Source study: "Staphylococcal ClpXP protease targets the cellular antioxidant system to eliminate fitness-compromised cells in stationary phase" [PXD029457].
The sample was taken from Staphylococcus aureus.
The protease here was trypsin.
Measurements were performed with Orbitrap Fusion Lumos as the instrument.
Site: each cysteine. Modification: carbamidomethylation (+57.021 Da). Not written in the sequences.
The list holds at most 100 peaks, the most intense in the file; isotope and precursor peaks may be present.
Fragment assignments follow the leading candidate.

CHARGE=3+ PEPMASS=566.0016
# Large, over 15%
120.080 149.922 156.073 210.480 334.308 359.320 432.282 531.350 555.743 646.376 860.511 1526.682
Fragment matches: 432.282 y4, 531.350 y5, 646.376 y6, 860.511 y8
Peptide: VPIVANLETLDVTALK, high, 90%
Modifications: none | Formula: C77H134N18O24 | Theoretical neutral mass: 1694.9818 Da | Error: +0.7 ppm | Matched intensity: 47% | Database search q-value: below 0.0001 | From protein: ATP-dependent Clp protease ATP-binding subunit ClpX (clpX, P63789) | Residues: 302-317 | Observed mass: 1694.983 Da